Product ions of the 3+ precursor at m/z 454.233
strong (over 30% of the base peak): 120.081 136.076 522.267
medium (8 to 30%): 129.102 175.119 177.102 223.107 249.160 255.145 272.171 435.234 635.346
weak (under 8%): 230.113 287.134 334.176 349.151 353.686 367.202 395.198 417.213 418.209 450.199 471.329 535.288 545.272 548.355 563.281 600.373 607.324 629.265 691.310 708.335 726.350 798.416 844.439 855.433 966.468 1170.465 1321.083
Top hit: LYTQGYISYPR
Confidence: secure
Alternatives: none found
Calculated monoisotopic mass: 1359.6823 Da; Explained intensity: 78%; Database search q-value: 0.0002; Measured neutral mass: 1359.677 Da; Order not shown by the fragments: L1-Q4
Identified fragments:
| m/z | ion |
|---|---|
| 175.119 | y1 |
| 272.171 | y2 |
| 435.234 | y3 |
| 522.267 | y4 |
| 635.346 | y5 |
| 798.416 | y6 |
| 855.433 | y7 |
| 563.281 | b5 |
| 726.350 | b6 |
| 255.145 | y2-NH3 |
| 418.209 | y3-NH3 |
| 966.468 | y8-NH3 |
| 545.272 | b5-H2O |
| 708.335 | b6-H2O |
| 249.160 | a2 |
| 535.288 | a5 |
| 230.113 | internal TQ |
| 287.134 | internal TQG |
| 334.176 | internal GYI |
| 349.151 | internal QGY |
| 450.199 | internal YTQG |
| 136.076 | immonium Y |

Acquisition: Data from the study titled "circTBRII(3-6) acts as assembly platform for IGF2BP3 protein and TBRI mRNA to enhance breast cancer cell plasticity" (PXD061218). The sample was taken from Homo sapiens. Sample details: strain: MDA-MB-231; material: cell lysate; extract: RNA pull-down with biotinylated antisense probe, on-bead tryptic digest. Cleaved with trypsin. Recorded with HCD fragmentation (instrument: Orbitrap Exploris 480).